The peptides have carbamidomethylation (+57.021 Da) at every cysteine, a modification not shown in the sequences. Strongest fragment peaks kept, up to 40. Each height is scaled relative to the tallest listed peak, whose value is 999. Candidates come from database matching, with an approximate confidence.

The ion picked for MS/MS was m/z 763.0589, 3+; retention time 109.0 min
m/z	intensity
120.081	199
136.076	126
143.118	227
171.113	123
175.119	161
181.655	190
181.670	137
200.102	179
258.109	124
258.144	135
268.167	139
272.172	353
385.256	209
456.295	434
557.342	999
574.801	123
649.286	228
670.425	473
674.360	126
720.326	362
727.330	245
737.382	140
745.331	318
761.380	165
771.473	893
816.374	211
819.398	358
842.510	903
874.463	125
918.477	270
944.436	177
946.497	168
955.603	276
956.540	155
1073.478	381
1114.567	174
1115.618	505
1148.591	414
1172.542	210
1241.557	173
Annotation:
143.118  internal-GL-CO
171.113  internal-GL
175.119  y1
200.102  internal-AQ
258.109  internal-QE
258.144  b3
272.172  y2
385.256  y3
456.295  y4
557.342  y5
670.425  y6
727.330  b8-H2O
745.331  b8
771.473  y7
816.374  b9
842.510  y8
944.436  b10
955.603  y9
1073.478  b11
1115.618  y10
1172.542  b12
Suggested sequence: SGLSADDVAQEVCLATITALPR, 0.99
Modifications: only the fixed ones | Precursor error: +1.0 ppm | Backbone bonds with an ion: 15 of 21 | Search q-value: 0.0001 | Organism: Mycobacterium tuberculosis

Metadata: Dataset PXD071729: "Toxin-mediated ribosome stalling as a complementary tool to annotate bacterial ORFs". The biological material was derived from Mycobacterium tuberculosis H37Rv. The protein sample was treated with trypsin for digestion. For these measurements the instrument was Orbitrap Eclipse.